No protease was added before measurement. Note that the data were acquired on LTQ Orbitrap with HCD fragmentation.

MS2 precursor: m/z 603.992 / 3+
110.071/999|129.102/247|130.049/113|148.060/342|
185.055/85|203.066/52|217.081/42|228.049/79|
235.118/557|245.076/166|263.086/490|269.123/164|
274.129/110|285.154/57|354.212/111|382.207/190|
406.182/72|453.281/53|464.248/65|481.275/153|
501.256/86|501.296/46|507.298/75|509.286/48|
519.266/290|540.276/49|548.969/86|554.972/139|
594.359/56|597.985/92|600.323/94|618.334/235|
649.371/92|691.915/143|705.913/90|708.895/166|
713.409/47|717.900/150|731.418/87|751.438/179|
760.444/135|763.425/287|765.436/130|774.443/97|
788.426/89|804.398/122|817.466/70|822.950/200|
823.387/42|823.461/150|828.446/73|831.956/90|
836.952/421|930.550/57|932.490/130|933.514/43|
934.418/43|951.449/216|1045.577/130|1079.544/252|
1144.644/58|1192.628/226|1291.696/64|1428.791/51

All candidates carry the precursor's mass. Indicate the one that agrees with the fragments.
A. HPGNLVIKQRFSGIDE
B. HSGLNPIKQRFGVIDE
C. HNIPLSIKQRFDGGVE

Option A.

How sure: 99%
Fragment assignments:
  110.071 imm H
  130.049 y1-18
  148.060 y1
  235.118 b2
  245.076 y2-18
  263.086 y2
  269.123 internal-PGN
  274.129 b3-18
  285.154 internal-GNL
  382.207 internal-PGNL
  406.182 b4
  481.275 internal-PGNLV
  501.256 b5-18
  519.266 b5
  540.276 y9(2+)
  594.359 internal-PGNLVI
  597.985 precursor-18(3+)
  600.323 b6-18
  618.334 b6
  708.895 b13-18(2+)
  713.409 b7-18
  717.900 b13(2+)
  731.418 b7
  765.436 b14-18(2+)
  774.443 b14(2+)
  788.426 y14(2+)
  822.950 b15-18(2+)
  823.387 y7
  828.446 y15-17(2+)
  831.956 b15(2+)
  836.952 y15(2+)
  934.418 y8-17
  951.449 y8
  1079.544 y9
  1192.628 y10
  1291.696 y11